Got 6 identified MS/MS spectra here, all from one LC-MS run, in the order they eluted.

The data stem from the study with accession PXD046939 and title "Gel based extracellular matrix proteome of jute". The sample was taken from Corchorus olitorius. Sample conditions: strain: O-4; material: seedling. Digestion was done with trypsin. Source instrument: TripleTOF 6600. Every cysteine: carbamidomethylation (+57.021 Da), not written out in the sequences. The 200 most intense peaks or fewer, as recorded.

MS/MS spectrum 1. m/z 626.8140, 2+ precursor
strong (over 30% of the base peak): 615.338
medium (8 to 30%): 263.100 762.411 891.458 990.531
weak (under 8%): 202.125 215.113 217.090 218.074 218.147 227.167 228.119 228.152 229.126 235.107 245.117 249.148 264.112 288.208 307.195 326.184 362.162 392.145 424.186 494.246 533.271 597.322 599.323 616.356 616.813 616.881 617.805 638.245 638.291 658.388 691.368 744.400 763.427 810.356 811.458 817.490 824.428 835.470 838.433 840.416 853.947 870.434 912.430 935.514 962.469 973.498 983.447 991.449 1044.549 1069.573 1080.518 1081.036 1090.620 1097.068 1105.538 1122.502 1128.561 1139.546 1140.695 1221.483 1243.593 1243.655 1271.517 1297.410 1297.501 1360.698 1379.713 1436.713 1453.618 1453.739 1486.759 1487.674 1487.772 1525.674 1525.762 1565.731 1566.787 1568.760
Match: FDVEFPTELR
Chance of being right: 99%
Competing matches: none found
Modifications: none; Backbone bonds with an ion: 6 of 9; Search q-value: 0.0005; Protein's organism: Corchorus olitorius
Peaks accounted for: 235.107 a2, 263.100 b2, 288.208 y2, 362.162 b3, 597.322 y5-H2O, 615.338 y5, 617.805 prec-H2O^2, 638.291 b5, 744.400 y6-H2O, 762.411 y6, 763.427 y6 isotope, 891.458 y7, 973.498 y8-NH3, 990.531 y8, 1105.538 y9

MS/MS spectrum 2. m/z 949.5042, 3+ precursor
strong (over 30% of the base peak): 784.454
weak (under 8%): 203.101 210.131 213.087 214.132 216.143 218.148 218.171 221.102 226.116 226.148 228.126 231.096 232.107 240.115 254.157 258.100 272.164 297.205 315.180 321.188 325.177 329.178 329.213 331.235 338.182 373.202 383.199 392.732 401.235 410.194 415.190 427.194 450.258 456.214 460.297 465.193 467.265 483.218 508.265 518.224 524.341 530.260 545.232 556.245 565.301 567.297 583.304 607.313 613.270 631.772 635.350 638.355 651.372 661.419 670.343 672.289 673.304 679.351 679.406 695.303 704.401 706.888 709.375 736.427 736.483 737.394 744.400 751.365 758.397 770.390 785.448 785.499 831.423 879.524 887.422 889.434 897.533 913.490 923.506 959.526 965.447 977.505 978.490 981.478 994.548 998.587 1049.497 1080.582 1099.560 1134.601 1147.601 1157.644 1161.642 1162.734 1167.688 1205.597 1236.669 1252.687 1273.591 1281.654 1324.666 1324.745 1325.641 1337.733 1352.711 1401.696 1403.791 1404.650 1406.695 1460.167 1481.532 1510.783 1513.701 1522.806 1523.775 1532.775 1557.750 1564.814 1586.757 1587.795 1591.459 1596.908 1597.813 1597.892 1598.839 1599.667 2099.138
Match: AVTEQASLLTHVSNAYYTIPQVELAK
Chance of being right: 90%
Competing matches: none found
Modifications: none; Backbone bonds with an ion: 11 of 25; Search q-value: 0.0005; Protein's organism: Corchorus olitorius
Peaks accounted for: 203.101 int(TE-CO), 213.087 int(TE-H2O), 218.148 y2, 226.116 int(PQ), 231.096 int(TE), 254.157 b3-H2O, 272.164 b3, 331.235 y3, 338.182 int(THV), 383.199 b4-H2O, 392.732 y7^2, 567.297 b11-H2O^2, 638.355 int(PQVELA), 784.454 y7, 785.448 y7 isotope, 879.524 y8-H2O, 897.533 y8, 913.490 b9, 998.587 y9, 1080.582 b20^2, 1134.601 b11-NH3, 1161.642 y10, 1324.745 y11, 1337.733 b13, 1522.806 b15

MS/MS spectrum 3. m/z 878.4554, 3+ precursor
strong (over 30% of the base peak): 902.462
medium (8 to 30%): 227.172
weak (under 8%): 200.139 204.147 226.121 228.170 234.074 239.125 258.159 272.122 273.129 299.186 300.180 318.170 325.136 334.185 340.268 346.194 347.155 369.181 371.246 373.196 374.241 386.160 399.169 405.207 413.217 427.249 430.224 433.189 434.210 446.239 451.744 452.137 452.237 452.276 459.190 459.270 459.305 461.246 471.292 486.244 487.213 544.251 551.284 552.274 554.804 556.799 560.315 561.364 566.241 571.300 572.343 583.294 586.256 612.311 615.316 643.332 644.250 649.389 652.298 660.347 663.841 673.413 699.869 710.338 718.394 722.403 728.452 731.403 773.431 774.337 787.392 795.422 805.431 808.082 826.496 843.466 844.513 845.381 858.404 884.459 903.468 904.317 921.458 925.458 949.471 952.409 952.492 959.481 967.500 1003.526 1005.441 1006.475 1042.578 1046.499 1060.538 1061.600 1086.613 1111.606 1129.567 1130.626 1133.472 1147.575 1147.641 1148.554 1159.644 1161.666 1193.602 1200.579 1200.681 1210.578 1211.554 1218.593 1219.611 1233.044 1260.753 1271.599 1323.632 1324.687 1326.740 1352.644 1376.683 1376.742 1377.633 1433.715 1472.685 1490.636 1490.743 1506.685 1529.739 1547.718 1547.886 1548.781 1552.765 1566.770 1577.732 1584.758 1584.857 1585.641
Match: LILFGGATALEGNSAASGTPSSAGSAGIR
Chance of being right: 90%
Competing matches: none found
Modifications: none; Backbone bonds with an ion: 15 of 28; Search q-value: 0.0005; Protein's organism: Corchorus olitorius
Peaks accounted for: 227.172 b2, 272.122 int(PSS), 340.268 b3, 374.241 int(ILF), 451.744 y10^2, 487.213 int(PSSAGS), 560.315 y6, 718.394 y8, 773.431 b8, 787.392 y9-H2O, 805.431 y9, 826.496 b9-H2O, 844.513 b9, 884.459 y10-H2O, 902.462 y10, 903.468 y10 isotope, 1003.526 y11, 1060.538 y12, 1086.613 b11, 1129.567 y13-H2O, 1147.575 y13, 1200.579 y14-H2O, 1218.593 y14, 1219.611 y14 isotope, 1271.599 y15-H2O, 1326.740 b14-H2O, 1376.683 y16, 1472.685 y17-H2O, 1490.743 y17, 1529.739 y18-H2O, 1547.718 y18

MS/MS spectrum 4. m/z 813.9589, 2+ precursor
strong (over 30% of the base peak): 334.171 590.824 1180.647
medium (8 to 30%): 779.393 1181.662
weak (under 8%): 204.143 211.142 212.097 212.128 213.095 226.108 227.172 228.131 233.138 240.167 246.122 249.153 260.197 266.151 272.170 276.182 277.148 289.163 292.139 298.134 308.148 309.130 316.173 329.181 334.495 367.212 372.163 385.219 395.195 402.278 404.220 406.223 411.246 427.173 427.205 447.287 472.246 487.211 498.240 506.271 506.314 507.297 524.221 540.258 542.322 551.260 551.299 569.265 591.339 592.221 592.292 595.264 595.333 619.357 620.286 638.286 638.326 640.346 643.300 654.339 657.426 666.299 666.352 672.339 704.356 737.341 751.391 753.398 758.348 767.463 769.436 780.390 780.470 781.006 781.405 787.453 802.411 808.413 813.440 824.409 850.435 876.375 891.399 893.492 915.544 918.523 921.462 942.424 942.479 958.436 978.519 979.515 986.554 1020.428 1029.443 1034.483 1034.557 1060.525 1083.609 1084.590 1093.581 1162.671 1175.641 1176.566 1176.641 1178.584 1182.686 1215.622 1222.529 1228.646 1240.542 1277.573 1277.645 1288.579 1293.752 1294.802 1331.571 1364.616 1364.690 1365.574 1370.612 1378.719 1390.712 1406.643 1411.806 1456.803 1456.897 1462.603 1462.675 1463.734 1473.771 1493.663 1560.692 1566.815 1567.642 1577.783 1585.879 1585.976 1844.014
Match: AVYLPPAEEAAIAALK
Chance of being right: 90%
Competing matches: none found
Modifications: none; Backbone bonds with an ion: 9 of 15; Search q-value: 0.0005; Protein's organism: Corchorus olitorius
Peaks accounted for: 211.142 int(LP), 260.197 y2, 266.151 int(PPA), 298.134 int(PAE), 316.173 b3-H2O, 334.171 b3, 385.219 y8-NH3^2, 395.195 int(PPAE), 402.278 y4, 542.322 y11^2, 590.824 y12^2, 595.264 int(PPAEEA), 657.426 y7, 769.436 y8-NH3, 915.544 y9, 986.554 y10, 1083.609 y11, 1162.671 y12-H2O, 1180.647 y12, 1181.662 y12 isotope, 1293.752 y13, 1456.803 y14

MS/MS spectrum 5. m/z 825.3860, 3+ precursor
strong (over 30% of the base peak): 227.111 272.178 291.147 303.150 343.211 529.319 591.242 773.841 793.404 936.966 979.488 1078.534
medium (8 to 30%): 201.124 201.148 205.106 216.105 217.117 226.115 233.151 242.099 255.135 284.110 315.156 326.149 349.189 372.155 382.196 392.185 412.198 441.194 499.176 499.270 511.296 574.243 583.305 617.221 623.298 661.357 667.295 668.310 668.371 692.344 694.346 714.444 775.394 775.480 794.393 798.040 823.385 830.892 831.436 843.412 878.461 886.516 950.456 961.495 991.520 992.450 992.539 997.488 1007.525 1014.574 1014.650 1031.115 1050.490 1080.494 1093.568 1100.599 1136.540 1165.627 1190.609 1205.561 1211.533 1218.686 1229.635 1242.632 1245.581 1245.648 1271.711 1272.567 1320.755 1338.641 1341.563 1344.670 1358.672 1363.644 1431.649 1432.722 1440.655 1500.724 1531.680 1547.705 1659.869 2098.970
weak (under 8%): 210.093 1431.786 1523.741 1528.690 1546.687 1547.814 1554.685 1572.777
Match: GGGFGPENVLDSDHLWTYWAPR
Chance of being right: 99%
Competing matches: none found
Modifications: none; Backbone bonds with an ion: 13 of 21; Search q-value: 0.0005; Protein's organism: Corchorus olitorius
Peaks accounted for: 272.178 y2, 343.211 y3, 692.344 y5, 773.841 y12^2, 775.394 y6-H2O, 793.404 y6, 794.393 y6 isotope, 936.966 y15^2, 961.495 y7-H2O, 979.488 y7, 992.450 y16-H2O^2, 1078.534 y18^2, 1229.635 y9, 1245.581 b13, 1344.670 y10, 1431.649 y11, 1528.690 y12-H2O, 1546.687 y12, 1659.869 y13, 2098.970 y17

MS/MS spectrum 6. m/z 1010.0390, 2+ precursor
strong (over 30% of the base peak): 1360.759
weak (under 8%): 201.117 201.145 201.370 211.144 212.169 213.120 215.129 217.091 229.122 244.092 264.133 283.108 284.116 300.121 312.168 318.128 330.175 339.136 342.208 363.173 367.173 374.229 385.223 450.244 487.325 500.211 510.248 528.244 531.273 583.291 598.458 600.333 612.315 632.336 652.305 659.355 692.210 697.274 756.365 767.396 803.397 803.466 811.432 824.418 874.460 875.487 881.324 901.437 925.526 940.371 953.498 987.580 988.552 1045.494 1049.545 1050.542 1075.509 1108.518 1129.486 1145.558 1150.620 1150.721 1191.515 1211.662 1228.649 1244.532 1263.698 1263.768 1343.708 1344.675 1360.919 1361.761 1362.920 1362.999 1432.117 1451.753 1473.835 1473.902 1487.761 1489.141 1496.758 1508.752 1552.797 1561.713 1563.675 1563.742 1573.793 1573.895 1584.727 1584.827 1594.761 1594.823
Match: EVTSELPIYLANSLNSLR
Chance of being right: 90%
Competing matches: none found
Modifications: none; Backbone bonds with an ion: 9 of 17; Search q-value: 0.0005; Protein's organism: Corchorus olitorius
Peaks accounted for: 201.117 a2, 211.144 int(LP), 229.122 b2, 300.121 int(TSE-H2O), 318.128 int(TSE), 330.175 b3, 528.244 b5-H2O, 632.336 y11^2, 756.365 b7, 803.466 y7, 874.460 y8, 987.580 y9, 1150.620 y10, 1263.698 y11, 1343.708 y12-NH3, 1360.759 y12, 1361.761 y12 isotope, 1473.835 y13, 1584.827 y14-H2O